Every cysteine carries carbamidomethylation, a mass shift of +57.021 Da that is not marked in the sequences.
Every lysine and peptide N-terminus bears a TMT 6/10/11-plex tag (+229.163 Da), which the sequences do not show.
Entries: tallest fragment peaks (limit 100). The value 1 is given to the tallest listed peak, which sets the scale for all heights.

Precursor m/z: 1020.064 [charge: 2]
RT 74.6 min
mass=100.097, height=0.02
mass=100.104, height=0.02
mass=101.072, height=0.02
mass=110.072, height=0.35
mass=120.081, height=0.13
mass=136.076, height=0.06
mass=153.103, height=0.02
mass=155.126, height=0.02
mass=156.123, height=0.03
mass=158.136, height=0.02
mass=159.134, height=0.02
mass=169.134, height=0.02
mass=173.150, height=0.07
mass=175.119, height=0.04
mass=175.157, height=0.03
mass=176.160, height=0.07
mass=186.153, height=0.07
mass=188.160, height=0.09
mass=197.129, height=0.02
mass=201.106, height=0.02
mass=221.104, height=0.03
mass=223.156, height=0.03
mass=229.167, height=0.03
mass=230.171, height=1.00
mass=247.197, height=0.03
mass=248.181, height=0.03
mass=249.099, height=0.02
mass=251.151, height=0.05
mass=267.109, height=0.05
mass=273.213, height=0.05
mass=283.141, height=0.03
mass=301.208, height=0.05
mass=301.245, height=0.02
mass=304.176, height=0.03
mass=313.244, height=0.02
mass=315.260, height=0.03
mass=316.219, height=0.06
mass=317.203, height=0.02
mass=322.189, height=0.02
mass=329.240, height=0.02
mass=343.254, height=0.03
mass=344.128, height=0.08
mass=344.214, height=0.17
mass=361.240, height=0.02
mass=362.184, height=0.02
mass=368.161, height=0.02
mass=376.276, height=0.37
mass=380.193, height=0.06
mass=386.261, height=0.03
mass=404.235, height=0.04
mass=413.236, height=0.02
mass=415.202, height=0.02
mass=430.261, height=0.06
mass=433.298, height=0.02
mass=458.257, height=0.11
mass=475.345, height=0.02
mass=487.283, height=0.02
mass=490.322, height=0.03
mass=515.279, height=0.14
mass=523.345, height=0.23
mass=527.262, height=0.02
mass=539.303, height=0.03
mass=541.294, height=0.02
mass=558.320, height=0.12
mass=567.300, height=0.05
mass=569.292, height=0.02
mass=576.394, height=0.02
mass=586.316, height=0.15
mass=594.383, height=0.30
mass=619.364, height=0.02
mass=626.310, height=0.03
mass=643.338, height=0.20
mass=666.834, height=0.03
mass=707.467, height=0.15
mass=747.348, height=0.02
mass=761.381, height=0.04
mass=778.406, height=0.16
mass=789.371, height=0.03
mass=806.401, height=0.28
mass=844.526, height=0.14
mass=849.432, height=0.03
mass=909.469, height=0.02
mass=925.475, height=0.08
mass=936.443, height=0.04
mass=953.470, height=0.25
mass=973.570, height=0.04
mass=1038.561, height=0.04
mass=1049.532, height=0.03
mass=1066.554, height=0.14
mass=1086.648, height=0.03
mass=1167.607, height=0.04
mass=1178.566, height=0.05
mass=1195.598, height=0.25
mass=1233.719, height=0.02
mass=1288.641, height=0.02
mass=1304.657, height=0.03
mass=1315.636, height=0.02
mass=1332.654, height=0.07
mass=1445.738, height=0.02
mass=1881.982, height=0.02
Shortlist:
1. NNGAGYFLEHLAFK [0.99]
PTMs: only the fixed ones; Calculated monoisotopic mass: 2038.1042 Da; Cleavages seen: 13 of 13; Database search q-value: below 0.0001; Organism: Mus musculus; Neutral mass: 2038.113 Da; Residues whose order the peaks leave open: none
Explained peaks:
ion	m/z
y(1)	376.28
y(2)	523.35
y(3)	594.38
y(4)	707.47
y(5)	844.53
y(6)	973.57
y(7)	1086.65
y(8)	1233.72
b(1)	344.21
b(2)	458.26
b(3)	515.28
b(4)	586.32
b(5)	643.34
b(6)	806.40
b(7)	953.47
b(8)	1066.55
b(9)	1195.60
b(10)	1332.65
b(10)++	666.83
b(11)	1445.74
b(4)-NH3	569.29
b(5)-NH3	626.31
b(6)-NH3	789.37
b(7)-NH3	936.44
b(8)-NH3	1049.53
b(9)-NH3	1178.57
b(10)-NH3	1315.64
a(1)	316.22
a(2)	430.26
a(3)	487.28
a(4)	558.32
a(6)	778.41
a(7)	925.48
a(8)	1038.56
a(9)	1167.61
a(10)	1304.66
int(HL-CO)	223.16
int(EH-H2O)	249.10
int(HL)	251.15
int(EH)	267.11
int(HLA)	322.19
int(LEH-H2O)	362.18
int(GYF)	368.16
int(LEH)	380.19
int(FLEH)	527.26
immonium H	110.07
immonium F	120.08
immonium Y	136.08
intact tag	230.17

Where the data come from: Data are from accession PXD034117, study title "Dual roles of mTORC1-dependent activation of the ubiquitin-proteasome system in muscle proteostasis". The biological source of the sample is Mus musculus. Conditions of this sample: material: skeletal muscle. Proteolytic enzyme: trypsin. The measurements were made on Q Exactive HF.